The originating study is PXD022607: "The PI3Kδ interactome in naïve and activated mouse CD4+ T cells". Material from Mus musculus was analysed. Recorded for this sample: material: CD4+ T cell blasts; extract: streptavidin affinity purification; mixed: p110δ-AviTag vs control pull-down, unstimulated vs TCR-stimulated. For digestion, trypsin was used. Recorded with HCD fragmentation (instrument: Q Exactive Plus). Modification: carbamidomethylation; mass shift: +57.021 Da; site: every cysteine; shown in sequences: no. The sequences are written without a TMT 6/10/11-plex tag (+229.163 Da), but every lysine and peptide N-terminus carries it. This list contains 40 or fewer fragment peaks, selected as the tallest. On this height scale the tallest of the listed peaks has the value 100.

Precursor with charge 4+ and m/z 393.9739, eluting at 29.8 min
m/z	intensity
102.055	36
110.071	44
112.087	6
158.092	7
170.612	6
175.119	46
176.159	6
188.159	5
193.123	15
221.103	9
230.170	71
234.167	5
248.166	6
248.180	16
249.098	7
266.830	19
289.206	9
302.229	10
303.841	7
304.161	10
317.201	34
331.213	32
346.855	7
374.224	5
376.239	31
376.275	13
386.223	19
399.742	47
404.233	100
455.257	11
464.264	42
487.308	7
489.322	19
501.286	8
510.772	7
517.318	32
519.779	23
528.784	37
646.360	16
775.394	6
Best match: SSLEEHKER, probability 99%
Formula: C61[13C]8H115N17[15N]2O22 | Theoretical neutral mass: 1571.8673 Da | Share of listed intensity explained: 84% | Cleavages seen: 8 of 8 | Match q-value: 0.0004 | Precursor neutral mass: 1571.866 Da | Residues the ladder does not order: none
Annotated peaks:
102.055	36	Imm-E
110.071	44	Imm-H
112.087	6	Imm-R-NH3
158.092	7	y1-NH3
170.612	6	?
175.119	46	y1
176.159	6	?
188.159	5	?
193.123	15	?
221.103	9	?
230.170	71	whole tag
234.167	5	?
248.166	6	?
248.180	16	?
249.098	7	?
266.830	19	y4+++
289.206	9	a1
302.229	10	?
303.841	7	?
304.161	10	y2
317.201	34	b1
331.213	32	y3++
346.855	7	?
374.224	5	?
376.239	31	a2
376.275	13	?
386.223	19	b2-H2O
399.742	47	y4++
404.233	100	b2
455.257	11	y5-H2O++
464.264	42	y5++
487.308	7	internal KE
489.322	19	a3
501.286	8	?
510.772	7	?
517.318	32	b3
519.779	23	y6-H2O++
528.784	37	y6++
646.360	16	b4
775.394	6	b5